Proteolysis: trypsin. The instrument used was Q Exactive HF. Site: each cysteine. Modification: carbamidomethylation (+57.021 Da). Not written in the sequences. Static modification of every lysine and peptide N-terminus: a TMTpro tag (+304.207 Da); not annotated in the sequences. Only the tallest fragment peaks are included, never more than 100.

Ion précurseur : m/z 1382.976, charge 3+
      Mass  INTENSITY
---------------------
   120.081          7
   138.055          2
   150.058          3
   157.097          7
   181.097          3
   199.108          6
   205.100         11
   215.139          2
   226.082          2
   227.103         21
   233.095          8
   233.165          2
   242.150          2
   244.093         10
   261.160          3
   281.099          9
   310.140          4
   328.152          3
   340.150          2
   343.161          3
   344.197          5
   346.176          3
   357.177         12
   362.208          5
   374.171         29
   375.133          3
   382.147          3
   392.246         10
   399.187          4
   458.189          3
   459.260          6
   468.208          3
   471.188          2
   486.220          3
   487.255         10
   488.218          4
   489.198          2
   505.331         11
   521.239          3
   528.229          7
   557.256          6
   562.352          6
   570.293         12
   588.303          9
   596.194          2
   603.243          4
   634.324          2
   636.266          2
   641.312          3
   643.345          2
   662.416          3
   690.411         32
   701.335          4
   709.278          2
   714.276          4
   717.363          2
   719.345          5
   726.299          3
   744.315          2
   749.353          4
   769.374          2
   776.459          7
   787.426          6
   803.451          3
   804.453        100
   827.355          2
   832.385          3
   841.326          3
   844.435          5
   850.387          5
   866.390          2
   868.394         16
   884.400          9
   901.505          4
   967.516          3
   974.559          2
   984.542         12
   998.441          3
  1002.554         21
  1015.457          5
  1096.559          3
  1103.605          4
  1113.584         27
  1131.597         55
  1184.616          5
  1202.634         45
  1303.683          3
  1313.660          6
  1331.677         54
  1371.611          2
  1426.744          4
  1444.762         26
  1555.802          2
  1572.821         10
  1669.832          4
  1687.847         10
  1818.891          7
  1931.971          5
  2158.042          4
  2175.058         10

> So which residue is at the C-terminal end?
M (methionine).

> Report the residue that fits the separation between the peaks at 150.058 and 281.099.
Measured gap 131.041 versus residue mass 131.040: a match to methionine (M).

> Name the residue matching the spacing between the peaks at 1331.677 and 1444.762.
The peaks are 113.085 apart, matching leucine or isoleucine (L/I) with residue mass 113.084.

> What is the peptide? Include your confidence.
SLGQNPTEAELQDMINEVDADGNGTIDFPEFLTMM (99%)

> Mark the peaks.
{"804.453": "b5", "1131.597": "b8", "1331.677": "b10", "1202.634": "b9", "690.411": "b4", "374.171": "internal FPE", "1113.584": "b8-18", "1444.762": "b11", "1002.554": "b7", "227.103": "internal PE", "868.394": "y7", "357.177": "internal LQD", "984.542": "b7-18", "205.100": "internal TM-28", "505.331": "b2", "1687.847": "b13", "244.093": "internal QD", "2175.058": "b17", "392.246": "b1", "1572.821": "b12", "487.255": "internal PEFL", "281.099": "y2", "588.303": "internal PEFLT", "233.095": "internal TM", "120.081": "imm. F", "528.229": "internal PTEAE", "776.459": "a5", "1818.891": "b14", "787.426": "b5-17", "1313.660": "b10-18", "562.352": "b3", "199.108": "internal PT", "850.387": "y7-18", "719.345": "internal PEFLTM", "344.197": "internal FLT-18", "1015.457": "y8", "1184.616": "b9-18", "1931.971": "b15", "362.208": "internal FLT", "901.505": "b6", "1669.832": "b13-18", "310.140": "internal PTE-18", "1426.744": "b11-18", "1103.605": "a8", "488.218": "internal LQDM", "2158.042": "b17-17", "399.187": "internal PTEA", "150.058": "y1", "382.147": "y3", "662.416": "a4", "328.152": "internal PTE", "1303.683": "a10", "375.133": "internal QDM", "343.161": "internal NEV", "486.220": "internal ELQD", "641.312": "internal PTEAEL", "261.160": "internal FL", "521.239": "internal FPEF", "458.189": "internal NEVD", "181.097": "internal PT-18", "242.150": "internal LQ", "974.559": "a7", "489.198": "internal DFPE", "233.165": "internal FL-28", "1555.802": "b12-17", "215.139": "internal TI"}